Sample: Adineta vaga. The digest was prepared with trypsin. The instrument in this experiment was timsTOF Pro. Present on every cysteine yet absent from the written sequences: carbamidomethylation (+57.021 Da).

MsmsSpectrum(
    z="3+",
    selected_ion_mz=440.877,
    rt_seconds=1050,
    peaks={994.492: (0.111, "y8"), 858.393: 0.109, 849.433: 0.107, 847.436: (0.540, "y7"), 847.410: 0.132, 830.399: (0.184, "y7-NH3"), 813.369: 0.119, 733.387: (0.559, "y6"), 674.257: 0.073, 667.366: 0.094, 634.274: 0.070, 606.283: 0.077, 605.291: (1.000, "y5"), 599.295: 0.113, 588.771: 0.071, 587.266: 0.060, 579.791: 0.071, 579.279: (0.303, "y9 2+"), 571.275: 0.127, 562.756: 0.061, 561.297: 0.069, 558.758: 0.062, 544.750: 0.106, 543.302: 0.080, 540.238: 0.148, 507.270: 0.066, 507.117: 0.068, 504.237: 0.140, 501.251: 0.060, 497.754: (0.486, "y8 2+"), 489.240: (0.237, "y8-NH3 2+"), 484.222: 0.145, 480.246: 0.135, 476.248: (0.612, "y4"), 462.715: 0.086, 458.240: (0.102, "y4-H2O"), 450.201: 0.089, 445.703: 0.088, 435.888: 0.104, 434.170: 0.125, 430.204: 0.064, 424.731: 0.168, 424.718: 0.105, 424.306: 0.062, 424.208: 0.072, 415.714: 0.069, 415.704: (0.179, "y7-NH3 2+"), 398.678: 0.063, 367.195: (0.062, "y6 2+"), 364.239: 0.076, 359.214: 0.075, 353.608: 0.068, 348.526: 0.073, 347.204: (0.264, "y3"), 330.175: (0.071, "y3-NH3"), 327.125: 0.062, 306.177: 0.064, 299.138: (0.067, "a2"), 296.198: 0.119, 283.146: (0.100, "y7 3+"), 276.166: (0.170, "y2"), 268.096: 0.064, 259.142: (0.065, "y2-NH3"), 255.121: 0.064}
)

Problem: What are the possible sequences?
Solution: YYFNKEEATR
Assignment confidence: 99%